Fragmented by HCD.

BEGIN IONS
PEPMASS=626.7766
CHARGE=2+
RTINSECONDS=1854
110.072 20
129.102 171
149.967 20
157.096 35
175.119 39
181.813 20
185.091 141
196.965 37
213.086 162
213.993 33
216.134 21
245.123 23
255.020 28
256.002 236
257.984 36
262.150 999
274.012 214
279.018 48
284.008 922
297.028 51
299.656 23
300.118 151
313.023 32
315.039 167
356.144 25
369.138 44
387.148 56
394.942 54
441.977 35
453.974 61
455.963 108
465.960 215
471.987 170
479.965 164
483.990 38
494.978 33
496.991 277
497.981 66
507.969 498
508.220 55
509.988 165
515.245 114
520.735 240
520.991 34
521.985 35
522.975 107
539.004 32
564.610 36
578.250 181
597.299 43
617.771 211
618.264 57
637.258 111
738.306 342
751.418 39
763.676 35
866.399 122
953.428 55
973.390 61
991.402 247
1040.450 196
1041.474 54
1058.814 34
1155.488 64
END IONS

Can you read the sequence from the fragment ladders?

The precursor ion (m/z 626.7766, charge 2+) has a neutral mass of 1251.539 Da.

y ions, from the C-terminus, starting at water plus a proton (19.018):
y1 175.119: +156.101 = R
y2 262.150: +87.031 = S
y4 508.220: +246.070 = maybe D + M; order not shown
y5 637.258: +129.038 = E
y6 738.306: +101.048 = T
y7 866.399: +128.093 = K
y8 953.428: +87.029 = S
y10 1155.488: +202.060 = maybe A + M, or D + S; order not shown
Interval from the last y ion to the full peptide (MH+): 97.06 = P

The b ladder begins at 1.007 (a proton) and is read from the N-terminus:
b2 213.086: +212.079 = maybe D + P; order not shown
b3 300.118: +87.032 = S
b4 387.148: +87.030 = S
b5 515.245: +128.097 = K
b? 991.402: +476.157 = residues not identified by this step
From the final b ion to the whole peptide (MH+ minus water): 243.13 = maybe D + K, or R + S; order not shown

Between the cleavages of b 213.086 and y 1155.488, by the precursor mass: 115.02 = D

Combined: PDSSKTE[246.070 Da]SR. These steps give only the mass of each gap.

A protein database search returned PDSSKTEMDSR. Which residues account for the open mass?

MD accounts for the 246.070 gap (calc. 246.067).
Calculated mass 1251.540 Da; observed 1251.539 Da.

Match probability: 99%
Fragment matches:
175.119	y1
262.150	y2
508.220	y4
637.258	y5
738.306	y6
866.399	y7
953.428	y8
520.735	y9++
1155.488	y10
578.250	y10++
213.086	b2
300.118	b3
387.148	b4
515.245	b5
991.402	b9
245.123	y2-NH3
369.138	b4-H2O
973.390	b9-H2O
185.091	a2
617.771	parent-H2O++
618.264	parent-NH3++
216.134	int. SK